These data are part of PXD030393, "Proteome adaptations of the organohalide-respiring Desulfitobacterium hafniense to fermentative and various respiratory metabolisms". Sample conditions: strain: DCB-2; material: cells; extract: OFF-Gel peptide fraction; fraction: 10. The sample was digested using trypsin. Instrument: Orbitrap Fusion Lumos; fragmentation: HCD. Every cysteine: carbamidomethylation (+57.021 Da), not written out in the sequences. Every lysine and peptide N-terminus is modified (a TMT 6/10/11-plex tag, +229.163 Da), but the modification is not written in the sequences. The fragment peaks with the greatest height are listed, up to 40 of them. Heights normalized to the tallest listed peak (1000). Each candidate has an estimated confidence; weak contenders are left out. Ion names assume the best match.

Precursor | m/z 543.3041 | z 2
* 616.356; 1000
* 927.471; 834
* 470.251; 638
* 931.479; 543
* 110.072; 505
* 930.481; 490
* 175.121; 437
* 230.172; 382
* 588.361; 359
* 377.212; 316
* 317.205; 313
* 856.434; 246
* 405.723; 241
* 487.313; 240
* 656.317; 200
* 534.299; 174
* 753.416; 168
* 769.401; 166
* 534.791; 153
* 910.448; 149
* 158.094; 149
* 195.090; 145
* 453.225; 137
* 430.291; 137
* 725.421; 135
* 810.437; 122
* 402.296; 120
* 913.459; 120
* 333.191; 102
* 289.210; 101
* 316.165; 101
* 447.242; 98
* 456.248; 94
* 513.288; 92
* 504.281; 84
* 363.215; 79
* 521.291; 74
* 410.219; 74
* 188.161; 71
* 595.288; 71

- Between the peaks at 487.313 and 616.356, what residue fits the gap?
  A residue mass of 129.043, that of glutamate (E), matches the observed gap of 129.043.

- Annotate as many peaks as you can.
  y1 175.121
y3 333.191
y4 470.251
y6 656.317
y7 769.401
b1 317.205
b2 430.291
b3 487.313
b4 616.356
b5 753.416
b5²⁺ 377.212
b6 810.437
b6²⁺ 405.723
b7²⁺ 456.248
y1-NH3 158.094
y3-NH3 316.165
y4-NH3 453.225
b7-H2O²⁺ 447.242
a1 289.210
a2 402.296
a4 588.361
a5 725.421
p-H2O²⁺ 534.299
p-NH3²⁺ 534.791
HG internal 195.090
imm(H) 110.072
cleaved tag 230.172

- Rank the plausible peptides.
  SIGEHGTR (99%)

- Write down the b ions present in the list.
  b1, b2, b3, b4, b5, b6 and b7.